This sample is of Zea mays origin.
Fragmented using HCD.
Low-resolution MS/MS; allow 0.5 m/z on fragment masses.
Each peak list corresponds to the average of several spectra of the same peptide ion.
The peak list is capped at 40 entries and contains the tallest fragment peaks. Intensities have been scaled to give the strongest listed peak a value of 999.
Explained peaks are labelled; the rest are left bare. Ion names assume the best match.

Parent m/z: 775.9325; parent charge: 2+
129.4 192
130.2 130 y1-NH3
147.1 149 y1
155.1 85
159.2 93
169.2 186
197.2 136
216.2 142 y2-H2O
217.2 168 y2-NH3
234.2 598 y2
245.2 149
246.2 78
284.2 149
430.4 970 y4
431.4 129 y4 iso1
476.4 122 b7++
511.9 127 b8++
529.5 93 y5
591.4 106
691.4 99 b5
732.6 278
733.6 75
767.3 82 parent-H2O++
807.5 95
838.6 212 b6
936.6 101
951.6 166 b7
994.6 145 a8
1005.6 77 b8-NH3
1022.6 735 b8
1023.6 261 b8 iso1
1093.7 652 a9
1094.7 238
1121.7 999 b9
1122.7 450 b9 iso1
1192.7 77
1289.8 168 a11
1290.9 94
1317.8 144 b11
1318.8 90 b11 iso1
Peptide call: RIYEEFLAVPVSK, 0.99
Mods: none | Chemical formula: C73H115N17O20 | Calculated mass: 1549.8504 Da | Explained intensity: 76% | Cleavages seen: 7 of 12 | Order not fixed by the main ion series: R1-E5, P10-V11